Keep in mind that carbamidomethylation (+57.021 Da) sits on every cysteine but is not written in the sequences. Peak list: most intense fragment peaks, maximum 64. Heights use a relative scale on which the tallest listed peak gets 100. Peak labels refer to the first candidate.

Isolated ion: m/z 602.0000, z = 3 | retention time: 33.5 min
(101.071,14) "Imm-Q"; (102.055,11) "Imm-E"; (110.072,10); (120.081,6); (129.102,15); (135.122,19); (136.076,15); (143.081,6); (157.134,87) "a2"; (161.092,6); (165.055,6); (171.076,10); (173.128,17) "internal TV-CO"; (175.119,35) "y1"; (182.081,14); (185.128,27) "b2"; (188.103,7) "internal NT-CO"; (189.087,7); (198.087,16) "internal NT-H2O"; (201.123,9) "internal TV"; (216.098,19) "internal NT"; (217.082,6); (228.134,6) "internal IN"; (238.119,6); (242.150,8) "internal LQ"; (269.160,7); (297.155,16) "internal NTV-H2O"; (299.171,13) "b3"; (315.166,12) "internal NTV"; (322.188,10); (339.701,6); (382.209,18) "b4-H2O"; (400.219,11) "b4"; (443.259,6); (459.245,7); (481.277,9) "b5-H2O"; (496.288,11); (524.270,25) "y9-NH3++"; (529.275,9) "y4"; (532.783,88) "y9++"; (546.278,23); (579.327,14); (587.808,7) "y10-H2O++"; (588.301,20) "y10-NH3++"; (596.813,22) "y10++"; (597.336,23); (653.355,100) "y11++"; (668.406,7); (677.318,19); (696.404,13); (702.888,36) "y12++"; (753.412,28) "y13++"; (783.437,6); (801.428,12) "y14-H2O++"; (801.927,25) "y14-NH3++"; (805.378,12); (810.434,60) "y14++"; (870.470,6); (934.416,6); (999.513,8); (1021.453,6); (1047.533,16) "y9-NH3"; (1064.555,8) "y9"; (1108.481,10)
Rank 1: AINTVLQPPANRPQER (99%)
Modifications: none
Matched intensity: 71%
Protein match: Transforming growth factor-beta-induced protein ig-h3 (Tgfbi, P82198)
Position in protein: 627-642

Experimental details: Organism of origin: Mus musculus. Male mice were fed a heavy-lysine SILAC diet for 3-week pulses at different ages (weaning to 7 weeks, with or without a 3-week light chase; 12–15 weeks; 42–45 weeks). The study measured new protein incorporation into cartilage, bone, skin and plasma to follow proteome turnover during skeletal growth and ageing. The peptides come from proteins digested with trypsin. Fragmentation | HCD.